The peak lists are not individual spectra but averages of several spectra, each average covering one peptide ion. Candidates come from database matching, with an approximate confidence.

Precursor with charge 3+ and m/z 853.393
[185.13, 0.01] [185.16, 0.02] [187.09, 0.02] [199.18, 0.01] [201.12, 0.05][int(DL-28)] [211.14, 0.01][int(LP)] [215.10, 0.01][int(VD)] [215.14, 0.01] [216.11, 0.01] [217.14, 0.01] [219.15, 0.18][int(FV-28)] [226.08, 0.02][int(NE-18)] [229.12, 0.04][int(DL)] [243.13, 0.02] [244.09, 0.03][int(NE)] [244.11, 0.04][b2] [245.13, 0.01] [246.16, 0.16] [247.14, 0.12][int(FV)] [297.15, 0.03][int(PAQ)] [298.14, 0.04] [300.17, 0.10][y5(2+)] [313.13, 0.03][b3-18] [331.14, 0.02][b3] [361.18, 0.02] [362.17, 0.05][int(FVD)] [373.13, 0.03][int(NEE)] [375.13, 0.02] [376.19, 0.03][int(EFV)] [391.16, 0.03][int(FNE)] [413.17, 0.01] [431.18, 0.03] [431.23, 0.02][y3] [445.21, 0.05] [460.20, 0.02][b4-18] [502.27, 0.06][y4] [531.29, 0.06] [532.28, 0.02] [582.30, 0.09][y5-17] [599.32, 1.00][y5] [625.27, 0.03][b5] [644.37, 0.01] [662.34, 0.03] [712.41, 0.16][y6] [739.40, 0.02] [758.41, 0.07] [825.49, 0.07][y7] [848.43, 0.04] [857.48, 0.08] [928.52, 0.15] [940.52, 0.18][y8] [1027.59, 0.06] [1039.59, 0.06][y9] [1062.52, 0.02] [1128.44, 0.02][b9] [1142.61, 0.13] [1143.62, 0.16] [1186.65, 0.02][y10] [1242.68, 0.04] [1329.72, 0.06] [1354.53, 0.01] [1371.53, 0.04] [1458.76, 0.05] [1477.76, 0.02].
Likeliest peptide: GWSFFNEEMN(+0.98)EFVDLLPAQQR [highly likely, 85%] / GWSFFN(+0.98)EEMNEFVDLLPAQQR [less likely, 15%]
The site of the modification is ambiguous.
Modifications: deamidation on N10; Molecular formula: C116H164N28O36S; Organism: Escherichia coli; Order not shown by the fragments: G1-W2, N6-M9, N10-E11, Q19-R21

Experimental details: The sample was sourced from Escherichia coli. MS2 fragmentation method: HCD.